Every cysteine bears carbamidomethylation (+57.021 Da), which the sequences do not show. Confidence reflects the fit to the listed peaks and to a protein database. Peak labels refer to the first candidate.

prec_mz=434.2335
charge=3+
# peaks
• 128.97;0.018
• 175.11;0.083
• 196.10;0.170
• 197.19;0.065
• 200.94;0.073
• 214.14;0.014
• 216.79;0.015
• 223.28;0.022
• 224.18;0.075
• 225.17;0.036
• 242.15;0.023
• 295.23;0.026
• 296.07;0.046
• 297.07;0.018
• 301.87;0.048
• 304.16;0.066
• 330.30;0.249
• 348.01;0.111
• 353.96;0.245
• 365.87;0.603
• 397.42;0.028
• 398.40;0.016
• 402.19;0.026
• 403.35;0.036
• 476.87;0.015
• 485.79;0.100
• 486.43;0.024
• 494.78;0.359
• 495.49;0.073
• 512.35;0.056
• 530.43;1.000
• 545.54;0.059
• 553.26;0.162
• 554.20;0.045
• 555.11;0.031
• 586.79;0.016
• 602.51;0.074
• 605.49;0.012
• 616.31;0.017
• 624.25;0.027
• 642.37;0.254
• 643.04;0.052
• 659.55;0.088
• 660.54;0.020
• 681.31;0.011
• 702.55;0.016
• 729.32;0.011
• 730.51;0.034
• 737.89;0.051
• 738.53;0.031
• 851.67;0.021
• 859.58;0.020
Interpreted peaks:
175.11	y1
224.18	b2-H2O
242.15	b2
295.23	b3-H2O
301.87	y5^2
304.16	y2
330.30	y6^2
348.01	y10-H2O^3
353.96	y10^3
365.87	y7^2
485.79	y9-H2O^2
494.78	y9^2
530.43	y10^2
545.54	y4
553.26	b5-H2O
554.20	b5-H2O isotope
602.51	y5
642.37	b6
659.55	y6
660.54	y6 isotope
730.51	y7
859.58	y8
ID: QIAEEAGGIKER - near certain
Theoretical neutral mass: 1299.6783 Da; Cleavages seen: 9 of 11; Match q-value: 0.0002; Protein match: Methyl-accepting chemotaxis protein McpC (mcpC, P54576); Protein positions: 414-425; Precursor neutral mass: 1299.679 Da; Order taken from the database: Q1-I2, I9-K10

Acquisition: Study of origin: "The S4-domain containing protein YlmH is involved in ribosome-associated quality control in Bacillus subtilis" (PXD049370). The sample was sourced from Bacillus subtilis subsp. subtilis str. 168. Proteins were digested with trypsin. Data were collected on Q Exactive Plus. Fragments were measured at unit resolution, so match them within 0.5 m/z.